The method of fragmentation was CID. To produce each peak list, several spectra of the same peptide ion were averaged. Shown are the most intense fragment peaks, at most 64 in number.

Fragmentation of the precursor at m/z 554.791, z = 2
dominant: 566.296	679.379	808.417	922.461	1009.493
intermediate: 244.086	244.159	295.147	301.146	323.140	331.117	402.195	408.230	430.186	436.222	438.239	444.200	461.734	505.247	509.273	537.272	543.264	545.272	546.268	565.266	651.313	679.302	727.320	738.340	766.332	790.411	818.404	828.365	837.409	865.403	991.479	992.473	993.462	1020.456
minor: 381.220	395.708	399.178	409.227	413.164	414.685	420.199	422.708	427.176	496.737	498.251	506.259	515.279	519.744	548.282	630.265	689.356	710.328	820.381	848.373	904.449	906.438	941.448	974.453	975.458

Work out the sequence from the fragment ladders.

A precursor at m/z 554.791 with charge 2+ means a neutral mass of 1107.567 Da.

y ladder, starting at 19.018 for water plus a proton, read from the C-terminus:
y2 244.159: +225.141 = a gap consistent with K + P
y3 381.220: +137.061 = H
y4 438.239: +57.019 = G
y5 509.273: +71.034 = A
y6 566.296: +57.023 = G
y7 679.379: +113.083 = L/I
y8 808.417: +129.038 = E
y9 922.461: +114.044 = N
y10 1009.493: +87.032 = S
Subtracting the last y ion from MH+: 99.08 = V

From the N-terminus, the b series, with one proton (1.007) as its origin:
b ion 301.146: +300.139 = a gap consistent with H + Y, or N + W
b ion 430.186: +129.040 = E
b ion 543.264: +113.078 = L/I
b ion 865.403: +322.139 = unidentified residues
Mass difference, last b ion to MH+ minus H2O: 225.16 = a gap consistent with K + P

So far the sequence reads VSNELGAGH[gap 225.141], with masses in place of the unread parts. Mass does not tell L from I, so L stands for either.

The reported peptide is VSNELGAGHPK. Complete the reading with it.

PK accounts for the 225.141 gap (calc. 225.148).
Whole peptide: calculated 1107.567 Da, measured 1107.567.

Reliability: high
Annotation:
* 244.086 = int(NE)
* 244.159 = y2+
* 301.146 = b3+
* 323.140 = int(GAGH)
* 331.117 = int(SNE)
* 381.220 = y3+
* 395.708 = y8-H2O++
* 402.195 = a4+
* 413.164 = b4-NH3+
* 430.186 = b4+
* 438.239 = y4+
* 444.200 = int(SNEL)
* 461.734 = y9++
* 496.737 = y10-NH3++
* 505.247 = y10++
* 509.273 = y5+
* 515.279 = a5+
* 543.264 = b5+
* 546.268 = prec-NH3++
* 566.296 = y6+
* 679.379 = y7+
* 710.328 = b8-H2O+
* 790.411 = y8-H2O+
* 808.417 = y8+
* 837.409 = a9+
* 848.373 = b9-NH3+
* 865.403 = b9+
* 904.449 = y9-H2O+
* 922.461 = y9+
* 991.479 = y10-H2O+
* 992.473 = y10-NH3+
* 993.462 = y10-NH3+ 13C
* 1009.493 = y10+